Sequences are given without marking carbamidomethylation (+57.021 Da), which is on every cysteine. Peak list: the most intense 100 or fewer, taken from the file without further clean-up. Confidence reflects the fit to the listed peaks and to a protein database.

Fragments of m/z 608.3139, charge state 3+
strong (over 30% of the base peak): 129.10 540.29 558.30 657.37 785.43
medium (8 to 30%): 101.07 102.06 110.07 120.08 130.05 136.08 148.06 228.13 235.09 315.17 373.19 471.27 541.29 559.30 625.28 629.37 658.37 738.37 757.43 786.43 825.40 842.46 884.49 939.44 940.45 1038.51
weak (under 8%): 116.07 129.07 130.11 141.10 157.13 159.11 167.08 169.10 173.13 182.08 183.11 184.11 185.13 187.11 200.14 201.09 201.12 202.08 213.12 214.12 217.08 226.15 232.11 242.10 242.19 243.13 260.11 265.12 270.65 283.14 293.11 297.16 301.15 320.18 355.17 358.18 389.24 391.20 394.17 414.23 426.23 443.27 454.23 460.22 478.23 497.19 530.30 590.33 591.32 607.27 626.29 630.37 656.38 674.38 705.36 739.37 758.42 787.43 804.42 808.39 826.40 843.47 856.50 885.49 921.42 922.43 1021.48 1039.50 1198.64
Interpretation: RGGSISVQVNSIKFDSE, 0.99
Modified residues: none
Theoretical neutral mass: 1821.9221 Da
Protein match: Nucleolar and coiled-body phosphoprotein 1 (NOLC1, Q14978)
Residues: 683-699
Species: Homo sapiens
Neutral mass: 1821.920 Da
Stretches of unproven order: R1-S4, F14-D15
Matched peaks:
* 148.06 = y1
* 235.09 = y2
* 497.19 = y4
* 625.28 = y5
* 738.37 = y6
* 825.40 = y7
* 939.44 = y8
* 1038.51 = y9
* 358.18 = b4
* 471.27 = b5
* 558.30 = b6
* 657.37 = b7
* 785.43 = b8
* 884.49 = b9
* 130.05 = y1-18
* 217.08 = y2-18
* 921.42 = y8-18
* 1021.48 = y9-17
* 540.29 = b6-18
* 270.65 = b6-18^2
* 320.18 = b7-18^2
* 591.32 = b12-17^2
* 530.30 = a6
* 629.37 = a7
* 757.43 = a8
* 856.50 = a9
* 159.11 = internal SV-28
* 169.10 = internal SV-18
* 173.13 = internal SI-28
* 183.11 = internal SI-18
* 187.11 = internal SV
* 200.14 = internal VQ-28
* 201.12 = internal SI
* 202.08 = internal NS
* 214.12 = internal VN
* 228.13 = internal VQ
* 242.19 = internal IK
* 283.14 = internal VNS-18
* 297.16 = internal SVQ-18
* 301.15 = internal VNS
* 315.17 = internal SVQ
* 391.20 = internal KFD
* 414.23 = internal SVQV
* 478.23 = internal KFDS
* 101.07 = imm Q
* 102.06 = imm E
* 120.08 = imm F
* 541.29 = b6-18 13C
* 559.30 = b6 13C
* 626.29 = y5 13C
* 630.37 = a7 13C
* 658.37 = b7 13C
* 739.37 = y6 13C
* 786.43 = b8 13C
* 787.43 = b8 13C2
* 826.40 = y7 13C
* 885.49 = b9 13C
* 940.45 = y8 13C

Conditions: Material from Homo sapiens was analysed. Precursors were fragmented using HCD.